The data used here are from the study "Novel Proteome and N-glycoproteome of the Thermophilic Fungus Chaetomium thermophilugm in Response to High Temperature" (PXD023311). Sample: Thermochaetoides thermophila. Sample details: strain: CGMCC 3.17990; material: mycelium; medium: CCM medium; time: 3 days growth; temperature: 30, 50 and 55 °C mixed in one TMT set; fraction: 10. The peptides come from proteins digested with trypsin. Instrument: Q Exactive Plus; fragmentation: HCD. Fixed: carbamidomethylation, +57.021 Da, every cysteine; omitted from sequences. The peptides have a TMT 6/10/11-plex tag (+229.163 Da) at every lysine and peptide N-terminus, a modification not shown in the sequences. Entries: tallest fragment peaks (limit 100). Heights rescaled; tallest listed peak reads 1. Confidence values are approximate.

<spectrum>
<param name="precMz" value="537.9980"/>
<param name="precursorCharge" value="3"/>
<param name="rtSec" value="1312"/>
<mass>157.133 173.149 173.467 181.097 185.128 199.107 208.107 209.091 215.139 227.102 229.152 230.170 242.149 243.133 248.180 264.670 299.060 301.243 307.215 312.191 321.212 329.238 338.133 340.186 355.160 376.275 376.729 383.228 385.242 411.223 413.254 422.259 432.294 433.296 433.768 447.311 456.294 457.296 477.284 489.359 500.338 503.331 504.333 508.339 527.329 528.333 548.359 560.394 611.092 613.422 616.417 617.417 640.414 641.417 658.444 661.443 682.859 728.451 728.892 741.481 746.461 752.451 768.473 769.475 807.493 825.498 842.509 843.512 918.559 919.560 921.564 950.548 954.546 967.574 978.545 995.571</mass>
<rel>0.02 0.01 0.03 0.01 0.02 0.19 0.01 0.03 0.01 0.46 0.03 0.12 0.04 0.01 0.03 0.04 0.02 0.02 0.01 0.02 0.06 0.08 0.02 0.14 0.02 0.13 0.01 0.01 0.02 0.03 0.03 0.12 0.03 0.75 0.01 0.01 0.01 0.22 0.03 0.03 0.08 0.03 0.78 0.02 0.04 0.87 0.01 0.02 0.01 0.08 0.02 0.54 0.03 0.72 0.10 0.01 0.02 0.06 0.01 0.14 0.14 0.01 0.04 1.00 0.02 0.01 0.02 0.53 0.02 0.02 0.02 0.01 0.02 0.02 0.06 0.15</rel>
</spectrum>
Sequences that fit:
#1 VQALQPELAGK	confident, 99%
Molecular formula: C67[13C]8H128N16[15N]2O20
Monoisotopic mass: 1610.9761 Da
Precursor error: -2.5 ppm
Protein match: Polyadenylate-binding protein (CTHT_0042990, G0SAP2)
Protein positions: 695-705
Taxon: Chaetomium thermophilum
Order not shown by the fragments: none
Explained peaks: 157.133 internal AL-28, 185.128 internal AL, 199.107 internal PE-28, 209.091 internal PE-18, 215.139 internal EL-28, 227.102 internal PE, 230.170 intact tag, 242.149 internal LQ, 243.133 internal EL, 301.243 a1, 329.238 b1, 340.186 internal PEL, 355.160 internal QPE, 376.275 y1, 411.223 internal PELA, 413.254 y6-18(2+), 422.259 y6(2+), 433.296 y2, 457.296 b2, 477.284 y7-18(2+), 500.338 a3, 504.333 y3, 528.333 b3, 613.422 a4, 617.417 y4, 641.417 b4, 728.451 y5-18, 741.481 a5, 746.461 y5, 752.451 b5-17, 769.475 b5, 825.498 y6-18, 843.512 y6, 954.546 y7-17, 967.574 a7, 978.545 b7-17, 995.571 b7